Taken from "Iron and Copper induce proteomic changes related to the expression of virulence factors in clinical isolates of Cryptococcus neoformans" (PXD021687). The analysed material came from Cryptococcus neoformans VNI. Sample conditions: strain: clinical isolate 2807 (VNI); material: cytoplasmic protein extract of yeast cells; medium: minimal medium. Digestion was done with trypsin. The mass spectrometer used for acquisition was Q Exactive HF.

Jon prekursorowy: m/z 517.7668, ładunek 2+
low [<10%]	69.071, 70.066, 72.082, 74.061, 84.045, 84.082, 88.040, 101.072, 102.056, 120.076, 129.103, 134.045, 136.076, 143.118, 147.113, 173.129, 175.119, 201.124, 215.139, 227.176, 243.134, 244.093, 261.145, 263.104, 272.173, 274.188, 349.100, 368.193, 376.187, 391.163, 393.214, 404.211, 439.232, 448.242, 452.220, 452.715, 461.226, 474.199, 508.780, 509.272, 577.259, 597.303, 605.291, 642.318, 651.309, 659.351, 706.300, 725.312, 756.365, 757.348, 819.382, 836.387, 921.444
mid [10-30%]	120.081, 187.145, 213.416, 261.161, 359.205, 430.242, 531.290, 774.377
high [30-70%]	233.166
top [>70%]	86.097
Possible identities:
1. IFDQTASPR	high, 99%
Molecular formula: C45H71N13O15
Calculated monoisotopic mass: 1033.5193 Da
Bonds covered: 8 of 8
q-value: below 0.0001
Source protein: Fatty acid synthase subunit beta, fungi type (CNAG_02099, J9VVH4)
Protein positions: 2058-2066
Taxon: Cryptococcus neoformans
What each peak is: 175.119 (y_1), 272.173 (y_2), 359.205 (y_3), 430.242 (y_4), 531.290 (y_5), 659.351 (y_6), 774.377 (y_7), 921.444 (y_8), 461.226 (y_8(2+)), 261.161 (b_2), 376.187 (b_3), 605.291 (b_5), 642.318 (y_6-17), 756.365 (y_7-18), 757.348 (y_7-17), 452.220 (y_8-18(2+)), 452.715 (y_8-17(2+)), 233.166 (a_2), 244.093 (int DQ), 263.104 (int FD), 391.163 (int FDQ), 70.066 (P immonium), 74.061 (T immonium), 84.045 (Q-17 immonium), 86.097 (L/I immonium), 88.040 (D immonium), 101.072 (Q immonium), 120.081 (F immonium)